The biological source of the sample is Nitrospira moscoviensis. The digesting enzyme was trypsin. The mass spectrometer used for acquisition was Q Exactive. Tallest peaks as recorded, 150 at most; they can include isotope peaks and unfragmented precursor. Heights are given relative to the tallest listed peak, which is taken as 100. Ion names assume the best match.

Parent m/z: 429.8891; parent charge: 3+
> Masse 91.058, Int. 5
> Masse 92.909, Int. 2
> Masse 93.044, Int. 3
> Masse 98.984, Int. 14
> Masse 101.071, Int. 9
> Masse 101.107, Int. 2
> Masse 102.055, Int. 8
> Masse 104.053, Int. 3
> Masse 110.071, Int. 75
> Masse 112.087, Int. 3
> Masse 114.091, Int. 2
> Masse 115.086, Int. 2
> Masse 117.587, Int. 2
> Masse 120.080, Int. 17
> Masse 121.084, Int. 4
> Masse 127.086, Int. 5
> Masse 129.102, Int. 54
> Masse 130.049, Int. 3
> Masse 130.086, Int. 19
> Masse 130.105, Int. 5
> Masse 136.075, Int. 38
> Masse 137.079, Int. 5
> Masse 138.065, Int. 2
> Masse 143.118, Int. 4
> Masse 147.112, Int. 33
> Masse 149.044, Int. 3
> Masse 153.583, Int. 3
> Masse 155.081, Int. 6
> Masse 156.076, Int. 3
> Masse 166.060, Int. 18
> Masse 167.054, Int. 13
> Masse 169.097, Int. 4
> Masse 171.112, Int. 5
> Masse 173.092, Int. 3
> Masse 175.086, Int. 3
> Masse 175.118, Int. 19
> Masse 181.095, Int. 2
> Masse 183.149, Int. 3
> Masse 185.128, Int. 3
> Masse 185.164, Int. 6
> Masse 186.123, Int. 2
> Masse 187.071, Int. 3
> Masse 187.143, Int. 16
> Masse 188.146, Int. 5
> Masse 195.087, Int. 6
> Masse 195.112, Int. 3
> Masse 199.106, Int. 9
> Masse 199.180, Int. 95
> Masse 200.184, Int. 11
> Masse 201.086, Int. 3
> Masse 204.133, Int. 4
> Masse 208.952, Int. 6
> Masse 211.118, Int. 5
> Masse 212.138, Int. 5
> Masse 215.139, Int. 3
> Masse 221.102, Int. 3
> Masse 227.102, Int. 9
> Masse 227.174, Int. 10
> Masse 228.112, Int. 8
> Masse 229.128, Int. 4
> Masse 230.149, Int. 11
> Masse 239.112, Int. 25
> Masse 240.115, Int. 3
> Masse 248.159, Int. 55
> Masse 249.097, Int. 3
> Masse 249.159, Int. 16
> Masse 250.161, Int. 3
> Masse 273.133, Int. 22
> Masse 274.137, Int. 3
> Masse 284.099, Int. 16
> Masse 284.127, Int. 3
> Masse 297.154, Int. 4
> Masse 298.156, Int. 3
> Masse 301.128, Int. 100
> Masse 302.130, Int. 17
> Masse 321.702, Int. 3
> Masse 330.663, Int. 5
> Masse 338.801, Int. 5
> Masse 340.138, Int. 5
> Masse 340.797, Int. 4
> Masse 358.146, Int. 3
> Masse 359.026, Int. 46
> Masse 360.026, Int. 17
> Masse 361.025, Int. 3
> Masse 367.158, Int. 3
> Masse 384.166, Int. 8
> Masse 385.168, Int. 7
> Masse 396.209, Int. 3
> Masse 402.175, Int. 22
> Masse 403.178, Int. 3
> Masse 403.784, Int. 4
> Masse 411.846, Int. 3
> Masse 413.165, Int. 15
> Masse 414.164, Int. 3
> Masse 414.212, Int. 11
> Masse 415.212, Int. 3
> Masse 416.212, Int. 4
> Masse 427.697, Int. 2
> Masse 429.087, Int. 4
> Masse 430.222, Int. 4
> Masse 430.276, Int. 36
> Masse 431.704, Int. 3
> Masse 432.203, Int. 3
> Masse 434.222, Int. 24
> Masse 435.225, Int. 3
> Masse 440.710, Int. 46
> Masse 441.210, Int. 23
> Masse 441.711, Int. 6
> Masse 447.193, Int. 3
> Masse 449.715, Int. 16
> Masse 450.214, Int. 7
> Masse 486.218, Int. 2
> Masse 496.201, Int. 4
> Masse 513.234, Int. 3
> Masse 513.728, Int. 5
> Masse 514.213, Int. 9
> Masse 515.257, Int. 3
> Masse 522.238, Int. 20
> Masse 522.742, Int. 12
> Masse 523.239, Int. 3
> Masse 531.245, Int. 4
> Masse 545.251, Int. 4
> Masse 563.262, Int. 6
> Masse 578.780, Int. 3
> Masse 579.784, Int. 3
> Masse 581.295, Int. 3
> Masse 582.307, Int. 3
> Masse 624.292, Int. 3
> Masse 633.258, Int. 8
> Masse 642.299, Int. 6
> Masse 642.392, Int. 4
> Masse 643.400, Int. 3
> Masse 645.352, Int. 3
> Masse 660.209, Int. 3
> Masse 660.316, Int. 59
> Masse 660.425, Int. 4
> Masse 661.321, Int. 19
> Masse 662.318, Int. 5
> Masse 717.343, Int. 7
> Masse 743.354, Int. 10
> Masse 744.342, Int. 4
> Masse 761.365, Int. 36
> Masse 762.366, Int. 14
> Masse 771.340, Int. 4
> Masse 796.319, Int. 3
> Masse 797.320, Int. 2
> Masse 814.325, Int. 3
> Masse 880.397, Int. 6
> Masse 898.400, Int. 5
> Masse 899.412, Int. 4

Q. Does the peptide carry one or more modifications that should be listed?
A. Nope.

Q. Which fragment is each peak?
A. 147.112 y1 +K, 248.159 y2 +T, 434.222 y4 +GE, 563.262 y5 +E, 660.316 y6 +P, 330.663 y6++, 761.365 y7 +T, 449.715 y8++ +H, 531.245 y9++ +Y, 227.174 b2 +LI, 129.102 y1-H2O, 130.086 y1-NH3, 230.149 y2-H2O, 416.212 y4-H2O, 545.251 y5-H2O, 273.133 y5-H2O++, 642.299 y6-H2O, 743.354 y7-H2O, 744.342 y7-NH3, 440.710 y8-H2O++, 522.238 y9-H2O++, 578.780 y10-H2O++, 199.180 a2, 171.112 TP-CO internal, 181.095 TP-H2O internal, 187.071 EG internal, 199.106 TP internal, 211.118 HT-CO internal, 221.102 HT-H2O internal, 227.102 PE internal, 239.112 HT internal, 301.128 YH internal, 384.166 YHT-H2O internal, 385.168 TPEG internal, 402.175 YHT internal, 413.165 PEGE internal, 414.212 IYH internal, 514.213 PEGET internal, 515.257 IYHT internal, 101.107 imm(K), 102.055 imm(E), 110.071 imm(H), 136.075 imm(Y), 130.105 y1-H2O isotope, 137.079 imm(Y) isotope, 200.184 a2 isotope, 240.115 HT internal isotope, 302.130 YH internal isotope, 403.178 YHT internal isotope, 414.164 PEGE internal isotope, 415.212 IYH internal isotope, 435.225 y4 isotope, 441.210 y8-H2O++ isotope, 441.711 y8-H2O++ 2nd isotope, 450.214 y8++ isotope, 522.742 y9-H2O++ isotope, 523.239 y9-H2O++ 2nd isotope, 661.321 y6 isotope, 762.366 y7 isotope

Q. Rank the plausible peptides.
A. LIYHTPEGETK (99%)

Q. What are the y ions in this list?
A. y1, y2, y4, y5, y6, y7, y8 and y9.

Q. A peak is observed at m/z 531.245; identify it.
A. That peak, m/z 531.245, is y9++: the last 9 residues (YHTPEGETK), charge 2+.

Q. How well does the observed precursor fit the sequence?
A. The theoretical m/z is 429.8908, which gives an error of -4.0 ppm.

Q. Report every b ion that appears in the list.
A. b2.